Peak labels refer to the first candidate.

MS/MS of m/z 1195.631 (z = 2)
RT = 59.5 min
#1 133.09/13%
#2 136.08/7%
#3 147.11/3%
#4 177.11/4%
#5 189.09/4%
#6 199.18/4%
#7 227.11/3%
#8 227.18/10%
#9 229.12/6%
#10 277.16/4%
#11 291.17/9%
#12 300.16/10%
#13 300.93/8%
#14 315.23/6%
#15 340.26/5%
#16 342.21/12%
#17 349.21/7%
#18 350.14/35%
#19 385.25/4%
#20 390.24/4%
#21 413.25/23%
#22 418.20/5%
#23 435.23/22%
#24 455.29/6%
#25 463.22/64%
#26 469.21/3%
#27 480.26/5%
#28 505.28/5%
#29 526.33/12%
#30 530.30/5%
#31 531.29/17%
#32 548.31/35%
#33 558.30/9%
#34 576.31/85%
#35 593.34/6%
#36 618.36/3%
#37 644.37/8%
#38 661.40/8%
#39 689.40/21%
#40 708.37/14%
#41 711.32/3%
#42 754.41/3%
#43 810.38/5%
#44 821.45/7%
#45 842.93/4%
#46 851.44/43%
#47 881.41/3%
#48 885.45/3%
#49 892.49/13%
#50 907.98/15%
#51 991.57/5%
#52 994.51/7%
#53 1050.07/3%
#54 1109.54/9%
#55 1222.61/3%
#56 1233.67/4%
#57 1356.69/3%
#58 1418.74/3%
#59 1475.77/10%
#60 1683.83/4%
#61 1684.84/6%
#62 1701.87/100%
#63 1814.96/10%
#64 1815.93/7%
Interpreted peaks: 147.11: y1 +K | 349.21: y3 +TT | 480.26: y4 +M | 593.34: y5 +L | 708.37: y6 +D | 821.45: y7 +I | 892.49: y8 +A | 1233.67: y11 +NQV | 1418.74: y13 +GQ | 1475.77: y14 +G | 1701.87: y16 +PE | 851.44: y16^2 | 1814.96: y17 +I | 907.98: y17^2 | 350.14: b3 +YAD | 463.22: b4 +L | 576.31: b5 +I | 689.40: b6 +I | 1684.84: y16-NH3 | 842.93: y16-NH3^2 | 558.30: b5-H2O | 435.23: a4 | 548.31: a5 | 661.40: a6 | 199.18: internal-LI-CO | 227.11: internal-PE | 227.18: internal-LI | 229.12: internal-DL | 300.16: internal-ADL | 340.26: internal-LII | 342.21: internal-DLI | 413.25: internal-ADLI | 455.29: internal-DLII | 469.21: internal-PEGGQ | 136.08: imm(Y)
Best match: YADLIIPEGGQNQVAIDLMTTK, probability 99%
Molecular formula: C105H172N26O35S
Monoisotopic mass: 2389.2199 Da
Share of listed intensity explained: 79%
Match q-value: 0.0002
Measured neutral mass: 2389.247 Da

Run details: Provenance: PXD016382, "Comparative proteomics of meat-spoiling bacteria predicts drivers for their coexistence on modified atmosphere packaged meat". Conditions of this sample: material: bacterial cells; medium: meat simulation medium; time: exponential growth phase. The proteins were cleaved with trypsin. These are HCD spectra acquired on Q Exactive HF-X.